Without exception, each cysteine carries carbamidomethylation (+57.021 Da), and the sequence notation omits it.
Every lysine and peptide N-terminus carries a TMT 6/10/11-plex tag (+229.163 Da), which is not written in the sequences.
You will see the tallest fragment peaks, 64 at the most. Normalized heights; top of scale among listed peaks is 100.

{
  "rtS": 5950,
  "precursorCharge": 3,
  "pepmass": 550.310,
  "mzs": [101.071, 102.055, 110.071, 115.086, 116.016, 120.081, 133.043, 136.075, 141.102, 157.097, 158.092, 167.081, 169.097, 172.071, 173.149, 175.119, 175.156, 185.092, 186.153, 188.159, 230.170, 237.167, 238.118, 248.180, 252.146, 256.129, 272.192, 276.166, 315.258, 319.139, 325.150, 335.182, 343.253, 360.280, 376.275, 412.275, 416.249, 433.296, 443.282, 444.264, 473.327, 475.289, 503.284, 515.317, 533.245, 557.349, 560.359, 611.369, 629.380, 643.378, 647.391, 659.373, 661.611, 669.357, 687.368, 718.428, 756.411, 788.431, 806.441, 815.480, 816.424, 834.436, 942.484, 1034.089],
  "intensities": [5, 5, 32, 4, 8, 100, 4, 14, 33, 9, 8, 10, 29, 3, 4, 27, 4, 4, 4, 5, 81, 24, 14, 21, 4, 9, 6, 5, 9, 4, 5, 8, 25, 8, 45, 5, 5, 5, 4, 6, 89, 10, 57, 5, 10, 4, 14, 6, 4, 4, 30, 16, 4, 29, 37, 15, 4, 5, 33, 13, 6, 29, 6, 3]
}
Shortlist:
1. LCPSFPASSPK 0.99
PTMs: only the fixed ones; Formula: C69[13C]8H123N15[15N]2O20S; Explained intensity: 75%; Cleavages seen: 9 of 10; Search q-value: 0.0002; Source protein: Insulin receptor substrate 2 (Irs2, P81122); Position in protein: 608-618; Protein's organism: Mus musculus
Annotated peaks:
Imm-F: 120.081
y2+: 473.327
tag ion: 230.170
b2+: 503.284
y1+: 376.275
b4+: 687.368
internal-PA-CO: 141.102
a5+: 806.441
y4+: 647.391
b5+: 834.436
internal-PA: 169.097
b4-H2O+: 669.357
b1+: 343.253
y2++: 237.167
a4+: 659.373
y5+: 718.428
y3+: 560.359
internal-PAS-H2O: 238.118
y6+: 815.480
internal-PS-H2O: 167.081
a2+: 475.289
internal-PAS: 256.129
a1+: 315.258
internal-PS-CO: 157.097
b5-H2O+: 816.424
internal-PS: 185.092
Imm-C(cam): 133.043
y4-H2O+: 629.380

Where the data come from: The sample was obtained from Mus musculus. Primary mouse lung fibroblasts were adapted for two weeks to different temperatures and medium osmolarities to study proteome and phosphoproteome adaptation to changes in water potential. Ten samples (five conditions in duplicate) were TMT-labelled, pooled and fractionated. Sample conditions: material: primary lung fibroblasts; tmt channels: control, hypoosmotic, hyperosmotic, low temperature, high temperature (duplicates) mixed in one run. The enzyme used for digestion was trypsin. Acquisition details: instrument Q Exactive, fragmentation HCD.